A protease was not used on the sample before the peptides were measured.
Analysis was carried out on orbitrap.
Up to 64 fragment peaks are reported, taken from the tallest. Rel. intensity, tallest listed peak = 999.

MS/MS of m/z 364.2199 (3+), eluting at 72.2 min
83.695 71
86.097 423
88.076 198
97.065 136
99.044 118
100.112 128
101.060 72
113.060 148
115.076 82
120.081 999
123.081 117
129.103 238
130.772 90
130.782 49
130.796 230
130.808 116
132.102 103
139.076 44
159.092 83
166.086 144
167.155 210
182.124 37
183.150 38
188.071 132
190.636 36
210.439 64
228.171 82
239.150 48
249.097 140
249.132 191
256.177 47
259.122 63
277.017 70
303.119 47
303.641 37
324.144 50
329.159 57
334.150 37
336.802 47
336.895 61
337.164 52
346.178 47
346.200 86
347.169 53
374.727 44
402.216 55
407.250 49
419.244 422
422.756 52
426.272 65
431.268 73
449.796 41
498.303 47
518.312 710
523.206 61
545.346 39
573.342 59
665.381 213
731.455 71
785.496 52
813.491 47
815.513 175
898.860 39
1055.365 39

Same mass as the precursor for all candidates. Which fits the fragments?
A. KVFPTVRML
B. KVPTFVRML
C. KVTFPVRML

The answer is B.

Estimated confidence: 99%
Peak identities:
86.097,imm. L/I
120.081,imm. F
132.102,y1+
228.171,b2+
256.177,int(VR)
346.178,int(PTF)
402.216,y3-NH3+
419.244,y3+
426.272,b4+
518.312,y4+
545.346,a5+
573.342,b5+
665.381,y5+